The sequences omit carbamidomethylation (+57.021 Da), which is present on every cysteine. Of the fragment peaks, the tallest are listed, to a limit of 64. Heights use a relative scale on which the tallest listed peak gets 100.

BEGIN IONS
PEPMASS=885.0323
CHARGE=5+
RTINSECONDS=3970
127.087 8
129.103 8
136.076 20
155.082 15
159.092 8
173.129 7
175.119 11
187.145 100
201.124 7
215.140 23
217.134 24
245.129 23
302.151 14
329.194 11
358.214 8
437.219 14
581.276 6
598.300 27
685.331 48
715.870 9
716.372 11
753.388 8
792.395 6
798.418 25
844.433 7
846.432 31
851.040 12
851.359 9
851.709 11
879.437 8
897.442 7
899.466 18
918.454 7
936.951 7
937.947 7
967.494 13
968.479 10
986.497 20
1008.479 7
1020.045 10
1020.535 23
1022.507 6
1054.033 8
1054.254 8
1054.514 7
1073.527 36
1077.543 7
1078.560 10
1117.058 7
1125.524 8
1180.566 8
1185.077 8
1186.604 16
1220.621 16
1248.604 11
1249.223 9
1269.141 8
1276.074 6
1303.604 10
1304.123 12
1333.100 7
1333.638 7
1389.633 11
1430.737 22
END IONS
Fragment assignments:
  127.087 int. GP-CO
  136.076 immonium Y
  155.082 int. GP
  173.129 int. LS-CO
  175.119 y1
  187.145 a2
  201.124 int. LS
  215.140 b2
  217.134 int. PF-CO
  245.129 int. PF
  302.151 int. GPF
  358.214 int. LPF
  581.276 y4-NH3
  598.300 y4
  685.331 y5
  715.870 y12++
  716.372 int. PSRLFD
  798.418 y6
  899.466 y7
  968.479 y8-H2O
  986.497 y8
  1073.527 y9
  1186.604 y10
  1430.737 y12
Peptide call: TLGPFYPSRLFDQFFGEGLFEYDLLPFLSSTISPYYR and a potassium ion in place of a proton (+37.956 Da), position not fixed by the fragments - 0.40
Precursor neutral mass: 4420.125 Da

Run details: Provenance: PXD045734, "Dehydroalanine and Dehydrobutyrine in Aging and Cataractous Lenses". Biological source: Homo sapiens. The study quantifies dehydroalanine and dehydrobutyrine modifications on human lens proteins as a function of donor age and age-related nuclear cataract. Lenses from donors of different age groups, with or without cataract, were dissected into regions and fractionated by solubility before label-free proteomics. Conditions of this sample: material: lens fiber cells; extract: urea-soluble fraction. The protein sample was treated with trypsin for digestion. MS instrument: Q Exactive | fragmentation: HCD.